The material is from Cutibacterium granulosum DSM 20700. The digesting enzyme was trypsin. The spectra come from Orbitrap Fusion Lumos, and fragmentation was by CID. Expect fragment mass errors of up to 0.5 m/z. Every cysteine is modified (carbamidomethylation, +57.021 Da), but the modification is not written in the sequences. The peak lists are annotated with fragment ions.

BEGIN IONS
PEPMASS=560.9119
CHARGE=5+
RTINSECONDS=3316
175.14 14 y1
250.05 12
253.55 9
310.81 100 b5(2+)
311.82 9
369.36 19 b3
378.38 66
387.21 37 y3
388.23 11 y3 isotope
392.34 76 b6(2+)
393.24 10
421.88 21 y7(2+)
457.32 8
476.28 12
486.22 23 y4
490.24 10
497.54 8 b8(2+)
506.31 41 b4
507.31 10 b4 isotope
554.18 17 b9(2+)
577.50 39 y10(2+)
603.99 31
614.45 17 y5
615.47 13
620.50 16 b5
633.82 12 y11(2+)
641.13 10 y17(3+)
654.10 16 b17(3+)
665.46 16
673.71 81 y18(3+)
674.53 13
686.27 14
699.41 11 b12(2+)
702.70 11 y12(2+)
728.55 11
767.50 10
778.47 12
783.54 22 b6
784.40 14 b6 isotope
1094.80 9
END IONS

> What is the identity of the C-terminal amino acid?
Residue: arginine (R).

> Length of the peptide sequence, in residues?
A total of 24 residues.

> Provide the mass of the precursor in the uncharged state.
Using (m/z − 1.00728) × 5, the mass is 2799.523 Da.

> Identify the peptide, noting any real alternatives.
#1 RLVHNYPLLSGFHLPVDVEKVPDR (99%)

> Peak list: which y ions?
y1, y3, y4, y5, y7, y10, y11, y12, y17 and y18.

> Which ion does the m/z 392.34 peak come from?
At m/z 392.34: b6(2+), corresponding to the first 6 residues (RLVHNY), charge 2+.

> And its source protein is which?
Glycosyltransferase (L860_08795, A0A9X5LSL1), residues 167 to 190 (other genes whose proteins hold it: 1).

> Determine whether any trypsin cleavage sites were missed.
Count: 2. Location: after R1 and K20.